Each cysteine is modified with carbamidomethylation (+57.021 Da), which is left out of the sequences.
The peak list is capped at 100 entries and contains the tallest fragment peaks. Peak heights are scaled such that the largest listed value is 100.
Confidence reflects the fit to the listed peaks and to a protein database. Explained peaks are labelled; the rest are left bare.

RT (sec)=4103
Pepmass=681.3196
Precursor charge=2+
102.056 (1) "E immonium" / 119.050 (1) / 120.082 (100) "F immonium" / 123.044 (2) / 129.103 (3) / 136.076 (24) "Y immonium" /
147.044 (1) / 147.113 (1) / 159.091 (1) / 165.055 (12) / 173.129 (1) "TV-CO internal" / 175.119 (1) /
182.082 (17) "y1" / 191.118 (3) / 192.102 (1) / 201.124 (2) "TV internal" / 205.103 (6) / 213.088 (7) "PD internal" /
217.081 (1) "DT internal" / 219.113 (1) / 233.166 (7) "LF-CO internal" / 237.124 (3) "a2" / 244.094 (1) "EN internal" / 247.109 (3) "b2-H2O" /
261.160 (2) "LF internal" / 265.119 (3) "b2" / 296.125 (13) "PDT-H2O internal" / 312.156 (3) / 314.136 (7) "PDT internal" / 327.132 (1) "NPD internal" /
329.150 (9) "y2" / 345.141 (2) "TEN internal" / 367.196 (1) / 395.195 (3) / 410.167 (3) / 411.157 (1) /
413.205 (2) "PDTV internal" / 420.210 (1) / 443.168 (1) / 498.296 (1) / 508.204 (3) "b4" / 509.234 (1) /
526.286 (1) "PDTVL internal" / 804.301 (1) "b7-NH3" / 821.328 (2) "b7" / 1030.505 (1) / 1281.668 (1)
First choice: YTENPDTVLFY - 99%
Modified residues: none; Theoretical neutral mass: 1360.6187 Da; Error: +4.4 ppm; Bonds covered: 5 of 10; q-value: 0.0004; Measured neutral mass: 1360.625 Da; Stretches of unproven order: Y1-T2, E3-N4, P5-T7, V8-L9

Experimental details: Sample conditions: material: cell pellet. Digestion protease: trypsin. Instrument of acquisition: Q Exactive.